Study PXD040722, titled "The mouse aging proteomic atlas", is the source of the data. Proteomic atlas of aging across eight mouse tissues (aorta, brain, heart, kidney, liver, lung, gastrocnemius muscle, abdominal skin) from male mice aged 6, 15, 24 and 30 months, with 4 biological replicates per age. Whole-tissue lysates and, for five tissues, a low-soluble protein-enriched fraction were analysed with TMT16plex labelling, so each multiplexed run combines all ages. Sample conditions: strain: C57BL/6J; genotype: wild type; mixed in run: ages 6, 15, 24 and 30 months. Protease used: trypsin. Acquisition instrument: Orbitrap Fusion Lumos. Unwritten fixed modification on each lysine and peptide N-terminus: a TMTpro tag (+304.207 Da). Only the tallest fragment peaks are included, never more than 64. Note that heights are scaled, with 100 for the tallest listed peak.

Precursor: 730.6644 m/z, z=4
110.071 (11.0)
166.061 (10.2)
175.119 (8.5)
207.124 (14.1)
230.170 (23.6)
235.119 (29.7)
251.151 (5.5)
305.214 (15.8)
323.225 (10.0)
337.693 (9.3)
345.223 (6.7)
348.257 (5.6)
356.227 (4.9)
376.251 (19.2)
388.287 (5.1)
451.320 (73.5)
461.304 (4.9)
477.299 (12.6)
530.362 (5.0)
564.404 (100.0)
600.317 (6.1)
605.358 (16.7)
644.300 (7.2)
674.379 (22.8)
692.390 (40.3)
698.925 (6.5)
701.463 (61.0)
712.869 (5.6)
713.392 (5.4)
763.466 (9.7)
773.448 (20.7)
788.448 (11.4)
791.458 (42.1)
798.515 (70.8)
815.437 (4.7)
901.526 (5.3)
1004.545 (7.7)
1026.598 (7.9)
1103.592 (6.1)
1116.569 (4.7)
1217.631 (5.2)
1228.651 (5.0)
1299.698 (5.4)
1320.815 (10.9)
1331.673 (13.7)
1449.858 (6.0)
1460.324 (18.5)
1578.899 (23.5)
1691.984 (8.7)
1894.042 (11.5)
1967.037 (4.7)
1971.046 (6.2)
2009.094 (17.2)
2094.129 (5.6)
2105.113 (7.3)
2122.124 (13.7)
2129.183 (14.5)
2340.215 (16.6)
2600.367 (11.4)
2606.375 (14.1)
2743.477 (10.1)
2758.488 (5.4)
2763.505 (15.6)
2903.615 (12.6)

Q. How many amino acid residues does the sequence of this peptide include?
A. Residues: 18.

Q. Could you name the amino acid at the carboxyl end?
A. K, lysine.

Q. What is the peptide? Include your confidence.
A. ATQSVPKEEISDNNPHLK
Reliability: almost certain

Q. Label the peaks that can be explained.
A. 451.320: y1 | 564.404: y2 | 701.463: y3 | 798.515: y4 | 1026.598: y6 | 1228.651: y8 | 2129.183: y13 | 376.251: b1 | 477.299: b2 | 605.358: b3 | 692.390: b4 | 791.458: b5 | 1320.815: b7 | 1449.858: b8 | 1578.899: b9 | 1691.984: b10 | 1894.042: b12 | 1004.545: b13^2 | 2122.124: b14 | 674.379: b4-H2O | 773.448: b5-H2O | 2105.113: b14-NH3 | 348.257: a1 | 763.466: a5 | 2094.129: a14 | 1460.324: precursor^2 | 207.124: int(PH-CO) | 235.119: int(PH) | 251.151: int(HL) | 530.362: int(PK) | 788.448: int(PKEE) | 901.526: int(PKEEI) | 110.071: imm. H | 305.214: intact tag

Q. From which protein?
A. GrpE protein homolog (Grpel1, Q3UTB8), residues 121 to 138.

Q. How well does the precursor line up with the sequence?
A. Theoretical m/z = 730.6644, thus error = +0.1 ppm.

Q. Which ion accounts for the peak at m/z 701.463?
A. The signal at m/z 701.463 corresponds to y3, namely the last 3 residues (HLK), charge 1+.

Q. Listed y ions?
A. y1, y2, y3, y4, y6, y8 and y13.